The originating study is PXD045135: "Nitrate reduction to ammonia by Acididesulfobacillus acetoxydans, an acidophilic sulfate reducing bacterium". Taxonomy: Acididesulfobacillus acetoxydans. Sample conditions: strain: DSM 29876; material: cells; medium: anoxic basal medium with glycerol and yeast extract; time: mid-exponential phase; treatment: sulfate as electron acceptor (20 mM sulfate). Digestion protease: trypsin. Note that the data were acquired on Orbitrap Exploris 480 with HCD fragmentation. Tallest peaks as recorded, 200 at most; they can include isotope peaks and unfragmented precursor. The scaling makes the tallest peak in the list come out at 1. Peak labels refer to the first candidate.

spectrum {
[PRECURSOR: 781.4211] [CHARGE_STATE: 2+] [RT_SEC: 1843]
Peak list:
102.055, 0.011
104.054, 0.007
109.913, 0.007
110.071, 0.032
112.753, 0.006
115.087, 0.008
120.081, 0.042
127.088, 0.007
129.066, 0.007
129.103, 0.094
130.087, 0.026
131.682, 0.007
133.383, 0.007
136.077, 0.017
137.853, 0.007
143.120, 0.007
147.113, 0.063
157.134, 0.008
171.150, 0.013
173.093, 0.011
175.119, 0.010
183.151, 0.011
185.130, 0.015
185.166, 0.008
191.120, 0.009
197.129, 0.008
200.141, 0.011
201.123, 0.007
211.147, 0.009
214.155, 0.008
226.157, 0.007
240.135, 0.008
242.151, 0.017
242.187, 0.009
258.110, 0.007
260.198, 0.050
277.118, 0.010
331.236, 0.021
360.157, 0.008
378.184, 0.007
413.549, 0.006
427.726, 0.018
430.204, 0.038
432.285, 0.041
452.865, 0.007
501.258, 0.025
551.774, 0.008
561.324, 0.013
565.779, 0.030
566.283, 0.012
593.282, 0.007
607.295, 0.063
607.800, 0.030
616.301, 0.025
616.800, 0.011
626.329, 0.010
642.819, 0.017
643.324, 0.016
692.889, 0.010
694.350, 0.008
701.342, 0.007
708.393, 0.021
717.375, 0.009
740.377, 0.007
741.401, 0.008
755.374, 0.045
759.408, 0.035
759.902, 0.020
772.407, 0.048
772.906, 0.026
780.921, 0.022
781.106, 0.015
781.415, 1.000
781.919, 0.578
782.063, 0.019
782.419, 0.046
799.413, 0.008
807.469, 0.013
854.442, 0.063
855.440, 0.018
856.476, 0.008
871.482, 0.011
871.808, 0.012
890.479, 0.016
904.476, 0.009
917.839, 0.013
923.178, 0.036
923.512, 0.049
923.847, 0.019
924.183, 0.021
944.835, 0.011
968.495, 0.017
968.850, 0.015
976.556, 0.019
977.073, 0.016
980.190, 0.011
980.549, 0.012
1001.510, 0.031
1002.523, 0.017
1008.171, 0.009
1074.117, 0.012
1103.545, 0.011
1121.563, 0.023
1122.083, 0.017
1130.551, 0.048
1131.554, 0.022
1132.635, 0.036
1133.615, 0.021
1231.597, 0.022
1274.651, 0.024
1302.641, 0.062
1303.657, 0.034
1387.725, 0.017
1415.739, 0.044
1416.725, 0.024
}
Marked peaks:
y1 147.113
y2 260.198
y3 331.236
y4 432.285
y5 561.324
y6 708.393
y7 807.469
y10 1132.635
b4 430.204
b6 626.329
b7 755.374
b7++ 378.184
b8 854.442
b8++ 427.726
b9 1001.510
b9++ 501.258
b10 1130.551
b10++ 565.779
b11 1231.597
b11++ 616.301
b12 1302.641
b13 1415.739
y1-H2O 129.103
y1-NH3 130.087
y2-H2O 242.187
b11-H2O++ 607.295
b12-H2O++ 642.819
a12 1274.651
a13 1387.725
precursor-H2O++ 772.407
precursor++ 781.415
AL-CO internal 157.134
TA internal 173.093
AL internal 185.130
PV internal 197.129
FE internal 277.118
E immonium 102.055
F immonium 120.081
b10++ isotope 566.283
b11-H2O++ isotope 607.800
b11++ isotope 616.800
b12-H2O++ isotope 643.324
precursor-H2O++ isotope 772.906
precursor++ isotope 781.919
precursor++ 2nd isotope 782.419
b8 isotope 855.440
b10 isotope 1131.554
Candidates, best first:
1. TGRDPVEVFETALK - secure, 99%
Mods: none
Molecular formula: C69H112N18O23
Theoretical neutral mass: 1560.8148 Da
Mass error: +8.2 ppm
Bonds covered: 9 of 13
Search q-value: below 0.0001
Taxon: Acididesulfobacillus acetoxydans
Precursor neutral mass: 1560.828 Da